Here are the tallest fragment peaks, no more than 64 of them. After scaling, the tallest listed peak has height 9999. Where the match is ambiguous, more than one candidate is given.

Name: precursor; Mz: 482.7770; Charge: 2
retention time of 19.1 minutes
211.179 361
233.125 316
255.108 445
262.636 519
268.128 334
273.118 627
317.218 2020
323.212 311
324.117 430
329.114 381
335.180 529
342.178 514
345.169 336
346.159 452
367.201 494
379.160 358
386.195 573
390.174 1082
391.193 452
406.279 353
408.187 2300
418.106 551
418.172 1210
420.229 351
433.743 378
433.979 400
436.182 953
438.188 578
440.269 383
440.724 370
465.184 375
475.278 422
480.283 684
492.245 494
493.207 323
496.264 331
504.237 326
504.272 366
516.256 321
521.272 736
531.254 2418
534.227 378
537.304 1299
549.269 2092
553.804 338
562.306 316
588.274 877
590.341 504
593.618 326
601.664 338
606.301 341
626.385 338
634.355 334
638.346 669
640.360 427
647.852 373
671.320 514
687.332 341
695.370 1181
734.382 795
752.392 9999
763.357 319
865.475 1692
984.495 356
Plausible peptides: {"VLGGTGYIGK": "very weak, 35%", "VIGGTGYIGK": "very weak, 30%", "VLGGTGYLGK": "very weak, 30%"}
Leucine and isoleucine cannot be told apart here.
Peaks accounted for, taking the likeliest candidate:
- 317.22: y3
- 480.28: y4
- 537.30: y5
- 638.35: y6
- 695.37: y7
- 752.39: y8
- 865.48: y9
- 734.38: y8-H2O
- 273.12: internal GGTG
- 379.16: internal GTGY

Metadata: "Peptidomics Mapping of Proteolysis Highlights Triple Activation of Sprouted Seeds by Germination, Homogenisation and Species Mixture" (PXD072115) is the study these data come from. Run on timsTOF Pro.